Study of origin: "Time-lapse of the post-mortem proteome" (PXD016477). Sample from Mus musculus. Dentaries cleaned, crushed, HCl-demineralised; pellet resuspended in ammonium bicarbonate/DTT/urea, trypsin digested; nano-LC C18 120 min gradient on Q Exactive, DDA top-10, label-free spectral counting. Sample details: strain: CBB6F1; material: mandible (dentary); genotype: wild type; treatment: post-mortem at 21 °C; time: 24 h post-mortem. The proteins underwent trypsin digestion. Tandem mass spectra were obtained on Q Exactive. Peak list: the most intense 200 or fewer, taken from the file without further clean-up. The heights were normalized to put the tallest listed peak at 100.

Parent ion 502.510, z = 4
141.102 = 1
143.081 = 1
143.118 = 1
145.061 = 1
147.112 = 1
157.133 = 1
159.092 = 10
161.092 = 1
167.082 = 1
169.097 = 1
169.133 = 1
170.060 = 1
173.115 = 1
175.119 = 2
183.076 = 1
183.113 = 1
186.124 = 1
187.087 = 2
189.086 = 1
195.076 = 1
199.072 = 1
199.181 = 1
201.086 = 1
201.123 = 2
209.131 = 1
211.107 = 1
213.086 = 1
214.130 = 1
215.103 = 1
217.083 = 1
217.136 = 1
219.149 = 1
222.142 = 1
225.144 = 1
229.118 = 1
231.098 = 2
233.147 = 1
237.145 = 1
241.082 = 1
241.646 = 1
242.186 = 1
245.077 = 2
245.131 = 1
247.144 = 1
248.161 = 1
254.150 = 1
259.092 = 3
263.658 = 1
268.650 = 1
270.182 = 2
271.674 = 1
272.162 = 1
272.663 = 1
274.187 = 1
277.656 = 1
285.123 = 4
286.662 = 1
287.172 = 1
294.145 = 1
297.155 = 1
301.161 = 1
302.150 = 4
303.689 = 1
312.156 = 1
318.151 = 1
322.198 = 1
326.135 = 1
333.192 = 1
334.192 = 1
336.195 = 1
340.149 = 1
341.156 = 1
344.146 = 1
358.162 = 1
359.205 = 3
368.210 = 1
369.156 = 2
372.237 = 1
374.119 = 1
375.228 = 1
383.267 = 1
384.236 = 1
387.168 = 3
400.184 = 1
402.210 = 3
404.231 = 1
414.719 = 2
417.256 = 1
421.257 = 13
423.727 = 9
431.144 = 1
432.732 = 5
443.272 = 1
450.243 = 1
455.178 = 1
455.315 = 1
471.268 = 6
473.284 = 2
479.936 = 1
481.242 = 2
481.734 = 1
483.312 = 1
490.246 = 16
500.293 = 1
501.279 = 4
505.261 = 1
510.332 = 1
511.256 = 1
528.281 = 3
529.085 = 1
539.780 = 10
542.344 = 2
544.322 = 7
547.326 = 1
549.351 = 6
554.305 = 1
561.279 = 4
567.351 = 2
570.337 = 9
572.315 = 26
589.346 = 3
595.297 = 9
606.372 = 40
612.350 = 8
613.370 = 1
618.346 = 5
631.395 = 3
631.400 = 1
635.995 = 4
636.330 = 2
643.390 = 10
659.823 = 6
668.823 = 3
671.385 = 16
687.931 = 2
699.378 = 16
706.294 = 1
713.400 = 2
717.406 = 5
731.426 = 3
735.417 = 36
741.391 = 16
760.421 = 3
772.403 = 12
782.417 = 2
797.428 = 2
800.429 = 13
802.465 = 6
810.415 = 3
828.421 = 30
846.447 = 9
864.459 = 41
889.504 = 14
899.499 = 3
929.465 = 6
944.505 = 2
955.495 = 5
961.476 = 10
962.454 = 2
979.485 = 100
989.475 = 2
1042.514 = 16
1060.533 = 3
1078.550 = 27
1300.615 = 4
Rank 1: TSGRVAVEEVDEEGKFVR, very strong
Modified residues: none | Matched intensity: 66% | Source protein: Prelamin-A/C (Lmna, P48678) | Protein positions: 436-453 | Observed mass: 2006.011 Da | Residues whose order the peaks leave open: G3-R4, V5-A6
Labelled peaks:
979.485  y8
864.459  y7
606.372  y5
735.417  y6
1078.550  y9
572.315  b6
490.246  y8^2
671.385  b7
800.429  b8
421.257  y3
539.780  y9^2
643.390  a7
961.476  y8-H2O
423.727  y7-H2O^2
846.447  y7-H2O
595.297  y10-H2O^2
544.322  a6
659.823  y11-H2O^2
929.465  b9
549.351  y4
432.732  y7^2
717.406  y6-H2O
635.995  y17^3
359.205  y6-H2O^2
402.210  b4
668.823  y11^2
259.092  int EE
1060.533  y9-H2O
589.346  y5-NH3
175.119  y1
201.123  int VE-CO
782.417  b8-H2O
245.077  int DE
481.242  y8-H2O^2
231.098  int EE-CO
270.182  int VAV
962.454  y8-NH3
636.330  y17^3 M+1
274.187  y2
303.689  y5^2
241.082  int EE-H2O
326.135  int EVD-H2O
554.305  b6-H2O
217.083  int DE-CO
384.236  int GRVA
301.161  int SGR
161.092  a2
215.103  int VD
229.118  int VE
374.119  int DEE
186.124  int GK
431.144  int DEEG
344.146  int EVD
368.210  y6^2
277.656  b6-H2O^2
219.149  int FV-CO
286.662  b6^2
336.195  b7^2
333.192  int GKF
481.734  y8-NH3^2
358.162  int VEE
404.231  y3-NH3
340.149  int VEE-H2O
211.107  int VE-H2O
189.086  b2
214.130  int GR
247.144  int FV
145.061  int SG